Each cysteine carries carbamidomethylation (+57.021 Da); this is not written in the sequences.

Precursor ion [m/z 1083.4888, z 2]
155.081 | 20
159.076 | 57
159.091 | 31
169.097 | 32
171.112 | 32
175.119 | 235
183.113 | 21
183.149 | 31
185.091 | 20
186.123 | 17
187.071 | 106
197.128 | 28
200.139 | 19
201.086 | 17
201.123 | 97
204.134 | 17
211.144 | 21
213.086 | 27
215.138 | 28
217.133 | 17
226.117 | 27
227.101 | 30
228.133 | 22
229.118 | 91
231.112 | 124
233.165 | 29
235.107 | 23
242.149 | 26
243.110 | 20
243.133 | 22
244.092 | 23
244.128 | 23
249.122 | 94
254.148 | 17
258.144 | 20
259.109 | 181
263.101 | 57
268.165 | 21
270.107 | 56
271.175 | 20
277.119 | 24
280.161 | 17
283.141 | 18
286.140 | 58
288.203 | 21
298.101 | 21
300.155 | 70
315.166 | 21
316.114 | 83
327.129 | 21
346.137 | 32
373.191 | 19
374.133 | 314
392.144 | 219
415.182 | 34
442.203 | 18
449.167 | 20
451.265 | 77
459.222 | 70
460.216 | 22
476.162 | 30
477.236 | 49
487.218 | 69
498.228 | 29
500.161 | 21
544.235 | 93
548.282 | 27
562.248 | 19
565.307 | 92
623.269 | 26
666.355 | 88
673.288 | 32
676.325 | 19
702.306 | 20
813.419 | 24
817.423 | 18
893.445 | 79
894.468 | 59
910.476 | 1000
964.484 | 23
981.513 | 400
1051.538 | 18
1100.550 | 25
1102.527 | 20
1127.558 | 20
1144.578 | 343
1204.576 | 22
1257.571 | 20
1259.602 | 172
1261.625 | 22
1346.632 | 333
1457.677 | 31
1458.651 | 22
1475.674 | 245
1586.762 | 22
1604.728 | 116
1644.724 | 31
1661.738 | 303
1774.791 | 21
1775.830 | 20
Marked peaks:
910.48 y7
981.51 y8
1144.58 y9
1346.63 y11
374.13 b3-H2O
1661.74 y14
1475.67 y12
175.12 y1
392.14 b3
259.11 b2-H2O
1259.60 y10
1604.73 y13
187.07 GE internal
201.12 DL-CO internal
249.12 a2
544.24 b5-H2O
565.31 y4
229.12 DL internal
666.36 y5
316.11 GEE internal
893.45 y7-NH3
451.27 y3
300.16 LGE internal
487.22 b4-H2O
286.14 DLG internal
263.10 FD internal
159.08 GE-CO internal
415.18 DLGE internal
171.11 LG internal
169.10 AP internal
1644.72 y14-NH3
1457.68 y12-H2O
548.28 y4-NH3
277.12 b2
813.42 y6
964.48 y8-NH3
235.11 YA internal
1458.65 y12-NH3
460.22 PFTN internal
298.10 GEE-H2O internal
288.20 y2
1127.56 y9-NH3
271.18 y2-NH3
562.25 b5
Putative IDs:
  EFDLGEESDYAPFTNYLR | high
PTMs: none | Intensity explained: 79% | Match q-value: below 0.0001 | From protein: SET domain-containing protein (PTTT1_LOCUS2480, A0A8J9RY90) | Residues: 161-178 | Precursor neutral mass: 2164.963 Da

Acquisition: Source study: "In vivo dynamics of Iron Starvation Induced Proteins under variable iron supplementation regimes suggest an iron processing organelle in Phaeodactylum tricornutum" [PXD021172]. The origin of the sample is Phaeodactylum tricornutum. Sample conditions: material: cells. Protein cleavage by trypsin. Tandem mass spectra were obtained on Q Exactive Plus.